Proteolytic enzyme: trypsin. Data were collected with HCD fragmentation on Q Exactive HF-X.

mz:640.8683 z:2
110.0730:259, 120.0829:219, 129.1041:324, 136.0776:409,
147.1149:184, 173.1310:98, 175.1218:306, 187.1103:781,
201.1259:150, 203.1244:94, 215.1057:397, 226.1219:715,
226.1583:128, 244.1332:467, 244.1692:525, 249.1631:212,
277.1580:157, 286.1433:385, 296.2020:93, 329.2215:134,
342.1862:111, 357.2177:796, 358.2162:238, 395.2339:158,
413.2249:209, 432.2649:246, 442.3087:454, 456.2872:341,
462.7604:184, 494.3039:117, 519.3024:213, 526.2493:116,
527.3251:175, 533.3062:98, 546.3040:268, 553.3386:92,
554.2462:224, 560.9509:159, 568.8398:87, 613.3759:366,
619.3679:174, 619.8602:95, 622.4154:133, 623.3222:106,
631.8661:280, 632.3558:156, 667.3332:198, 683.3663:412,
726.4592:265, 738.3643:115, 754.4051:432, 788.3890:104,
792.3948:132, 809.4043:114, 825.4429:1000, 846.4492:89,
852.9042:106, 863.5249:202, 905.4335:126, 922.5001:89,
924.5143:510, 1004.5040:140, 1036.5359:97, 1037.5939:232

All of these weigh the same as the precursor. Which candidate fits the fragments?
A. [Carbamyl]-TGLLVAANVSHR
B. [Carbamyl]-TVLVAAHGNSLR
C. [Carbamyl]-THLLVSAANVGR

B, namely [Carbamyl]-TVLVAAHGNSLR.

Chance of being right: 0.90
Peaks accounted for: {"110.0730": "Imm-H", "173.1310": "int(SL-28)", "175.1218": "y1", "201.1259": "int(SL)", "226.1219": "b2-18", "244.1332": "b2", "329.2215": "a3", "342.1862": "y6^2", "357.2177": "b3", "358.2162": "y3-17", "413.2249": "y8^2", "456.2872": "b4", "462.7604": "y9^2", "519.3024": "y10^2", "527.3251": "b5", "546.3040": "y5", "568.8398": "y11^2", "631.8661": "prec-18^2", "632.3558": "prec-17^2", "683.3663": "y6", "754.4051": "y7", "825.4429": "y8", "924.5143": "y9", "1037.5939": "y10"}